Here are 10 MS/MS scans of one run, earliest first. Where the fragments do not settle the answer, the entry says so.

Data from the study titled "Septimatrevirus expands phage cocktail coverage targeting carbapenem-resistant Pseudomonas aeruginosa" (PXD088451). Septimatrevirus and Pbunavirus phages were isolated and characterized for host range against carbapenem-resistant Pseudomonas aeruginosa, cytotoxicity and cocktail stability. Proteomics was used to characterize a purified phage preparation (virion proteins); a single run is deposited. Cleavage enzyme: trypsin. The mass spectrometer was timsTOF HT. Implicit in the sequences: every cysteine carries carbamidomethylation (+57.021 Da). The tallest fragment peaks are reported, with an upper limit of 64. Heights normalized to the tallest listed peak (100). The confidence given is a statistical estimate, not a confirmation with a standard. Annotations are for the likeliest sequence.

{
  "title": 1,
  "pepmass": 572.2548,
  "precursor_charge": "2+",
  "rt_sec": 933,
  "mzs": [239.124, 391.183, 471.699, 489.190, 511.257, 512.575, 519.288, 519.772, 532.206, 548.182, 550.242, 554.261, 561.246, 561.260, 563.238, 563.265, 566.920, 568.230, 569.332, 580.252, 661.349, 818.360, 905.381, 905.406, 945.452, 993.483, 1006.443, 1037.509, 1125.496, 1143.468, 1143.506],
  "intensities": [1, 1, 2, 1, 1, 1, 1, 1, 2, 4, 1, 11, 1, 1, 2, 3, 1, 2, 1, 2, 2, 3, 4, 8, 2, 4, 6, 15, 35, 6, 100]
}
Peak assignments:
| m/z | ion |
|---|---|
| 561.26 | y4 |
| 818.36 | y7 |
| 905.41 | y8 |
| 1006.44 | y9 |
| 1143.51 | prec |
Best match: HTSGEAEQER [probable]
Elemental formula: C44H70N16O20
Residues whose order the peaks leave open: G4-A6, E7-R10

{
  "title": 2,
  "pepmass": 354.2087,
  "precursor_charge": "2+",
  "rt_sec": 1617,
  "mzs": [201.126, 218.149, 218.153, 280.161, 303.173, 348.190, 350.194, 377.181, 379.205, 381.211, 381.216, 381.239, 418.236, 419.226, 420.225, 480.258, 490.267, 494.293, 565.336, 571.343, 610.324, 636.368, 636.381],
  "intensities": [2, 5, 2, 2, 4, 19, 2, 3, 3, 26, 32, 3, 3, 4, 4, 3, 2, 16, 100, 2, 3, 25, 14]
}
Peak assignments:
| m/z | ion |
|---|---|
| 218.15 | y2 |
| 381.21 | y3 |
| 494.29 | y4 |
| 565.34 | y5 |
| 636.37 | y6 |
| 490.27 | b5 |
| 201.13 | y2-NH3 |
| 348.19 | internal AIY |
| 419.23 | internal AAIY |
Best match: AAAIYAK [probable]
Elemental formula: C33H54N8O9
Residues whose order the peaks leave open: A6-K7

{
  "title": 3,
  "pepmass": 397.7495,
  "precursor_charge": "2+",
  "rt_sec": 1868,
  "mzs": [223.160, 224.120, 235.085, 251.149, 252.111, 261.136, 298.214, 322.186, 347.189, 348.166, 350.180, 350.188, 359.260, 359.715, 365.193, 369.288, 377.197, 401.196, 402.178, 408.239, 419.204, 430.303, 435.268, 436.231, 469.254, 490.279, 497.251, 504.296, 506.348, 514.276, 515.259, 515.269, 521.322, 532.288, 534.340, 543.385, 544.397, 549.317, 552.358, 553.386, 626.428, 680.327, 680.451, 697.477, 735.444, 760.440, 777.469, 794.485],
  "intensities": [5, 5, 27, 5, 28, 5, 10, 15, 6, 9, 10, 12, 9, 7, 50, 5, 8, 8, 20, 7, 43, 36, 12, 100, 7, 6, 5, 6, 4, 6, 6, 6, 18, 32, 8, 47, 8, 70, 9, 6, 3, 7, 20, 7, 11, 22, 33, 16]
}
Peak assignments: none made
Best match: not identified

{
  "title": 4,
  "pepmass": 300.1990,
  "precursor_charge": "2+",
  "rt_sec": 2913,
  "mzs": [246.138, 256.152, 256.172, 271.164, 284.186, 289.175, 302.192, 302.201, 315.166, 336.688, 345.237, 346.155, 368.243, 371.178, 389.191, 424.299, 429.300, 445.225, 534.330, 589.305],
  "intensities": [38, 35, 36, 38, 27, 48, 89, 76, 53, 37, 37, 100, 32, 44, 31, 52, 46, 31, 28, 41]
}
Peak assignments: none made
Best match: none found

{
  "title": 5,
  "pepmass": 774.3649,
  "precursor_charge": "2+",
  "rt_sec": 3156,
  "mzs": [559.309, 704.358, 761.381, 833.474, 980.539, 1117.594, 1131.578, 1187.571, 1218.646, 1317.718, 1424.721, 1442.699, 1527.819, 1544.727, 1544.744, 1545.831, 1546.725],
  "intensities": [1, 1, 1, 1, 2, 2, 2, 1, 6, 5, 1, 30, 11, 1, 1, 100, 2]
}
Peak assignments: none made
Best match: unidentified

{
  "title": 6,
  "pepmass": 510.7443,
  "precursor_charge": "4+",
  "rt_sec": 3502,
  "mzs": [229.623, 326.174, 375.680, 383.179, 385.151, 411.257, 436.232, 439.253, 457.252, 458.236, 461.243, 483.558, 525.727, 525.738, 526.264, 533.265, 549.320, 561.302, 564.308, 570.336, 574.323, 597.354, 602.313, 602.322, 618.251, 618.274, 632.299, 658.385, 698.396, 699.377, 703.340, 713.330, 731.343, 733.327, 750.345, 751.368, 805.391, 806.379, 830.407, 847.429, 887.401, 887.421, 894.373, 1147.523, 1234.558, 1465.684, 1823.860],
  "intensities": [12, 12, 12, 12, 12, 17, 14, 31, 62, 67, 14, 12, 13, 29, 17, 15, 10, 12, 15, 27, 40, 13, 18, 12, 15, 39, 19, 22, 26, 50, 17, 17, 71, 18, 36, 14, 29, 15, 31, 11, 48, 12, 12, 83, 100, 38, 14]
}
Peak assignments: none made
Best match: no reliable match
Several fragments fit a peptide of similar m/z: AGSM(+15.99)PTGLVQIPNAR (3+, m/z 509.94): y4 457.25, y5 570.34, b7 618.25, y6 698.40, b8 731.34, b9 830.41

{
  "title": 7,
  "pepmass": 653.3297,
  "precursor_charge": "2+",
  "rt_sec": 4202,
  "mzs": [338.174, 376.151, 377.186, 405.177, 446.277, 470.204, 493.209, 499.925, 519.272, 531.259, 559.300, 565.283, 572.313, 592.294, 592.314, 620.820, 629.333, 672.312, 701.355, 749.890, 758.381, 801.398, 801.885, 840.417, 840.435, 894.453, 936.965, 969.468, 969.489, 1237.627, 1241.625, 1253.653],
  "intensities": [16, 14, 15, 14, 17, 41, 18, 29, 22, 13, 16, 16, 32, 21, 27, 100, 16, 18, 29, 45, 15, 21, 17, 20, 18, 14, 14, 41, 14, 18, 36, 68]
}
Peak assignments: none made
Best match: none found

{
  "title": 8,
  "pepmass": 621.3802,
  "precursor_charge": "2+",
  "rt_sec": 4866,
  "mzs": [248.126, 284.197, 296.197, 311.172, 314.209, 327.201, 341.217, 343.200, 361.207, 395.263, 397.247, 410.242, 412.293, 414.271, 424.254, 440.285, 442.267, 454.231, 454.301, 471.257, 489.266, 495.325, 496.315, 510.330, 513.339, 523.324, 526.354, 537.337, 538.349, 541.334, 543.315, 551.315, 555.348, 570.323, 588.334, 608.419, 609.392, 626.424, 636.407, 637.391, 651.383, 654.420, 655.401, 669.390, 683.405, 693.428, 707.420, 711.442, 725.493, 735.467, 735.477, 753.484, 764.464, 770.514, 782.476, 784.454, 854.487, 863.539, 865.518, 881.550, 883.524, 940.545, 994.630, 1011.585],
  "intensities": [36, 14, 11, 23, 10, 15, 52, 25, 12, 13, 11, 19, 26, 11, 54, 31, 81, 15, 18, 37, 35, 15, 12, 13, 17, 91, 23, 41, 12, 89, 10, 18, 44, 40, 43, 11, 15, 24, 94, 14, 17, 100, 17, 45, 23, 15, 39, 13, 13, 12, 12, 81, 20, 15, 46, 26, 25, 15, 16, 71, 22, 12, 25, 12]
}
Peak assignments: none made
Best match: no reliable match

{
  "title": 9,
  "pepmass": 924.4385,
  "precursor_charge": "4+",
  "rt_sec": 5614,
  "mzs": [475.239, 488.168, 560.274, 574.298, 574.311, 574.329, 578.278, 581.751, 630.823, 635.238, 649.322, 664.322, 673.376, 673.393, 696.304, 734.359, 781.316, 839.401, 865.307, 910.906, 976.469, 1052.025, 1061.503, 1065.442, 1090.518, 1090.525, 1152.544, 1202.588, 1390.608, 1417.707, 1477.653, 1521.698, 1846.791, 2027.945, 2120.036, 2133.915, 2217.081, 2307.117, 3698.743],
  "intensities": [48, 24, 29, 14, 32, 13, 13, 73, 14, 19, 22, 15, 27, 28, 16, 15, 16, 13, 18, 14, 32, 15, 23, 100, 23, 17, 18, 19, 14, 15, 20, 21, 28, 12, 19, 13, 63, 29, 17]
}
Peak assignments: none made
Best match: none found

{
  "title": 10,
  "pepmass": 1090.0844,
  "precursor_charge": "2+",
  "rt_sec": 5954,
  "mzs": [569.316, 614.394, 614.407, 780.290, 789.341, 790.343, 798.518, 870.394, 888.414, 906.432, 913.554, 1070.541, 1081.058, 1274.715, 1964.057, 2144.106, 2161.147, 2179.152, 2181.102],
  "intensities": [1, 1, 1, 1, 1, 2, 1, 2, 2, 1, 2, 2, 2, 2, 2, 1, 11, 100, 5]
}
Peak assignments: none made
Best match: unknown